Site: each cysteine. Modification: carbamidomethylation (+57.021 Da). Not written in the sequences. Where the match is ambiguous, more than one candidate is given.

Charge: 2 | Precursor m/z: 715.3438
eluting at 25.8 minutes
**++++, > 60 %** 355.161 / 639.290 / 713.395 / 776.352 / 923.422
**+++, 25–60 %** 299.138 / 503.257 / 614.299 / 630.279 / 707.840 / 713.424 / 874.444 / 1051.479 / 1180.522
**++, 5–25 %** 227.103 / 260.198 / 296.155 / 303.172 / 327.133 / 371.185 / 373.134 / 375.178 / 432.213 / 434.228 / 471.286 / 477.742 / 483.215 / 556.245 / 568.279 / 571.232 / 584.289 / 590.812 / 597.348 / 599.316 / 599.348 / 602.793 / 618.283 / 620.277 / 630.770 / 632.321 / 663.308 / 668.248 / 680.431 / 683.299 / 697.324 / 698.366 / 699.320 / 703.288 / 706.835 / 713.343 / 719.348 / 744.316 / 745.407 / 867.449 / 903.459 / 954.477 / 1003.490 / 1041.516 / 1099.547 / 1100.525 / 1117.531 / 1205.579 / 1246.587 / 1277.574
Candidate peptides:
- SPQNEEINEEIK - firm
Modifications: none | Molecular formula: C59H96N16O25 | Share of listed intensity explained: 15% | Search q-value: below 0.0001
Assigned peaks: [(260.198, "y2"), (614.299, "y10-H2O²⁺"), (632.321, "y5"), (663.308, "y11-NH3²⁺"), (668.248, "b6-NH3"), (706.835, "prec-NH3²⁺"), (745.407, "y6"), (874.444, "y7"), (1003.490, "y8"), (1117.531, "y9")]

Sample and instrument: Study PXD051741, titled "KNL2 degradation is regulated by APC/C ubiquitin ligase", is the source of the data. Sample origin: Arabidopsis thaliana. Conditions of this sample: extract: IgG bead affinity purification, in-gel tryptic digest. enzyme=trypsin. Mass spectrometer used: maXis.